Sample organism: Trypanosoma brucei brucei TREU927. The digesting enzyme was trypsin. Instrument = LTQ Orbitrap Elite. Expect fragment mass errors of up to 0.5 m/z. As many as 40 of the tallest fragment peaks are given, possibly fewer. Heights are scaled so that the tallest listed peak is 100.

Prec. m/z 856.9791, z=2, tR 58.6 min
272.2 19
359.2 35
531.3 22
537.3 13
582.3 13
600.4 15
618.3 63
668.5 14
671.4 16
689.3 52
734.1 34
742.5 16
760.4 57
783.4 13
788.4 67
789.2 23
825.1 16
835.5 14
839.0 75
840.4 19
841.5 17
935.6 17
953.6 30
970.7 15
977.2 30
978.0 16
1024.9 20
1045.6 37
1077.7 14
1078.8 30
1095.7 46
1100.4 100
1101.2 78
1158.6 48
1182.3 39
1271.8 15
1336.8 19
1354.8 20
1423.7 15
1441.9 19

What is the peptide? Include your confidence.
IVGTAIIDAVAASTASPR (confidence 99%)

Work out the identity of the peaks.
272.2,y2
359.2,y3
531.3,y5
537.3,b6-H2O
600.4,y6-H2O
618.3,y6
668.5,b7
671.4,y7-H2O
689.3,y7
760.4,y8
783.4,b8
935.6,b10-H2O
953.6,b10
1045.6,y11
1077.7,b12-H2O
1095.7,b12
1158.6,y12
1271.8,y13
1336.8,b15-H2O
1354.8,b15
1423.7,b16-H2O
1441.9,b16

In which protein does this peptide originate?
Uncharacterized protein (Tb05.28F8.800, Q57W22), residues 615 to 632.

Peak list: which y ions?
y2, y3, y5, y6, y7, y8, y11, y12 and y13.

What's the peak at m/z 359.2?
The signal at m/z 359.2 corresponds to y3, namely the last 3 residues (SPR), charge 1+.

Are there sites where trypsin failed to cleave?
No missed cleavages.